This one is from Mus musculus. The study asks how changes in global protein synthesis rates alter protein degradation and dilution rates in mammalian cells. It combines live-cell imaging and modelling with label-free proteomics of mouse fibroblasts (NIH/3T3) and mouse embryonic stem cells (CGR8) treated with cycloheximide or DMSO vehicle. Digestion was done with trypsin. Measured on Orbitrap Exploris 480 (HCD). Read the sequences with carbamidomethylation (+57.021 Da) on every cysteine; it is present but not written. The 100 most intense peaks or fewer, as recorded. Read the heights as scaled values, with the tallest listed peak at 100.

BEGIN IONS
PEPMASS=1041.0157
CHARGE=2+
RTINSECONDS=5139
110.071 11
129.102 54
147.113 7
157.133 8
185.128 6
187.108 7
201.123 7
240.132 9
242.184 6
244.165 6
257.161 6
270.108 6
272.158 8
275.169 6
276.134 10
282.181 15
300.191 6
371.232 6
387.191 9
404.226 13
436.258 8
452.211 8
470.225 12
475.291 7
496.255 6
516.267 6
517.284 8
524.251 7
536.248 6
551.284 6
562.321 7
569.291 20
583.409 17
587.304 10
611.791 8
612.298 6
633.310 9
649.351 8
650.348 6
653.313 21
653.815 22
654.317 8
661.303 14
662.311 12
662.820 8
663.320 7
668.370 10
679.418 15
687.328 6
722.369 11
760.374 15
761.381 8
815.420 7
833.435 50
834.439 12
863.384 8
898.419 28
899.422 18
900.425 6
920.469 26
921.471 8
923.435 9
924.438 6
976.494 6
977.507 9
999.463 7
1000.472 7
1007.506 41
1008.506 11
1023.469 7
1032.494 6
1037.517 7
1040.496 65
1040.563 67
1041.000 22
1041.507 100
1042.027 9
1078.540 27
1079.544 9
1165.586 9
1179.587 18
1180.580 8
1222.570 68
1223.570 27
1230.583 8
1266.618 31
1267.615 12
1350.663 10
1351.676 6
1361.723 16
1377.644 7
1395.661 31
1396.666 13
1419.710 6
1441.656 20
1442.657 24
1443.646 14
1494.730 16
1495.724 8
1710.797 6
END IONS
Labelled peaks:
147.11 y1 +K
275.17 y2 +Q
475.29 y4 +SL
562.32 y5 +S
649.35 y6 +S
833.44 y8 +PS
920.47 y9 +S
1007.51 y10 +S
1078.54 y11 +A
1179.59 y12 +T
1266.62 y13 +S
1395.66 y14 +E
1494.73 y15 +V
1710.80 y17 +SE
187.11 b2 +VS
300.19 b3 +I
371.23 b4 +A
587.30 b6 +SE
815.42 b8 +VE
129.10 y1-H2O
257.16 y2-H2O
1377.64 y14-H2O
282.18 b3-H2O
569.29 b6-H2O
1230.58 b13-H2O
1032.49 prec-NH3^2
272.16 internal SIA
387.19 internal ASEV
834.44 y8 M+1
921.47 y9 M+1
1008.51 y10 M+1
1079.54 y11 M+1
1267.62 y13 M+1
1396.67 y14 M+1
1495.72 y15 M+1
Rank 1: VSIASEVESTASSPSSSSLQK (very strong, 99%)
Modifications: none | Molecular formula: C85H145N23O37 | Explained intensity: 36% | Cleavages seen: 16 of 20 | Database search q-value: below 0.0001 | Protein: Copper-transporting ATPase 1 (Atp7a, Q64430) | Position in protein: 345-365 | Taxon: Mus musculus